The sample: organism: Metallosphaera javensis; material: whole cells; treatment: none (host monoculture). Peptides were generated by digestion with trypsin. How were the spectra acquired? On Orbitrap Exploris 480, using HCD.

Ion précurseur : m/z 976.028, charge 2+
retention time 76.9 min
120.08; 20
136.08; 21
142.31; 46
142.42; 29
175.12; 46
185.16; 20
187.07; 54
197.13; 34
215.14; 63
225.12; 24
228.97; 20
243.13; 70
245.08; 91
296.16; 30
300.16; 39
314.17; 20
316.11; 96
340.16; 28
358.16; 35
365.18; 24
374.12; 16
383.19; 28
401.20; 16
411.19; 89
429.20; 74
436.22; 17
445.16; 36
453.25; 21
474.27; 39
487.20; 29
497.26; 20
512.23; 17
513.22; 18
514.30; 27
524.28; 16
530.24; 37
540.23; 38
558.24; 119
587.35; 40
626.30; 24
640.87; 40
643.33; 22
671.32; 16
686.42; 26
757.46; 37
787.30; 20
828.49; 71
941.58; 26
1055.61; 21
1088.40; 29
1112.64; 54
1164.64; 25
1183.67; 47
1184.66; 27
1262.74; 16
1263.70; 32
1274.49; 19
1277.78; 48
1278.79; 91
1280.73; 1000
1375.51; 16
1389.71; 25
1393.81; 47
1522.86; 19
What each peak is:
ion	m/z
y(1)+ +R	175.12
y(4)+ +GLE	474.27
y(5)+ +L	587.35
y(6)+ +V	686.42
y(7)+ +A	757.46
y(8)+ +A	828.49
y(9)+ +I	941.58
y(10)+ +N	1055.61
y(11)+ +G	1112.64
y(12)+ +A	1183.67
y(13)+ +P	1280.73
y(13)++	640.87
y(14)+ +I	1393.81
y(15)+ +E	1522.86
b(2)+ +EL	243.13
b(3)+ +A	314.17
b(4)+ +D	429.20
b(5)+ +E	558.24
b(6)+ +I	671.32
y(13)-NH3+	1263.70
b(2)-H2O+	225.12
b(3)-H2O+	296.16
b(4)-H2O+	411.19
b(5)-H2O+	540.23
a(2)+	215.14
a(4)+	401.20
a(5)+	530.24
a(6)+	643.33
int. AD	187.07
int. DE	245.08
int. LAD	300.16
int. ADE	316.11
int. DEI	358.16
int. PAGNI	453.25
int. PAGNIA	524.28
Candidate: ELADEIPAGNIAAVLGLER
Confidence in the match: confident
Molecular formula: C85H143N23O29
Intensity explained: 76%
Cleavages seen: 15 of 18
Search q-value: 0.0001
Precursor neutral mass: 1950.041 Da
Residues whose order the peaks leave open: E1-L2, G16-E18